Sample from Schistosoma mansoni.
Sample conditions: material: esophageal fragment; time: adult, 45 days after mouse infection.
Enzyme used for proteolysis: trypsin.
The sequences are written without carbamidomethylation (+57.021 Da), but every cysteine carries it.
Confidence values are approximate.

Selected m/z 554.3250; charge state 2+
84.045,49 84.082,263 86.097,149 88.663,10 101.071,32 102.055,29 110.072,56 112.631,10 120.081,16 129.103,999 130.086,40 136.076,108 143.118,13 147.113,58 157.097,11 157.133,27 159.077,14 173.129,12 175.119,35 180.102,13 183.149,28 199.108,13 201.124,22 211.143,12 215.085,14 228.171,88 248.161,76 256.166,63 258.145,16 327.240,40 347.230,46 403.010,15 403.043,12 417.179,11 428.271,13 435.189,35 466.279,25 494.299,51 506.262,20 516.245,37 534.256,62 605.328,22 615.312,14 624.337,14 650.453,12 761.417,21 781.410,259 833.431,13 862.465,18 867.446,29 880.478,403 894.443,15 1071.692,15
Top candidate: VKVGTEFVTK [almost certain, 99%]
Molecular formula: C51H86N12O15
Monoisotopic mass: 1106.6336 Da
Mass error: +1.7 ppm
Backbone bonds with an ion: 6 of 9
Measured neutral mass: 1106.635 Da
Order taken from the database: V1-K2, G4-E6
Ions assigned: 129.103 (y1-18), 880.478 (y8), 84.082 (immonium K-17), 781.410 (y7), 228.171 (b2), 248.161 (y2), 147.113 (y1), 494.299 (y4), 84.045 (immonium E-18), 347.230 (y3), 130.086 (y1-17), 327.240 (b3), 435.189 (internal GTEF), 102.055 (immonium E), 605.328 (y5-18), 761.417 (b7), 862.465 (y8-18), 258.145 (internal VGT), 120.081 (immonium F), 211.143 (b2-17)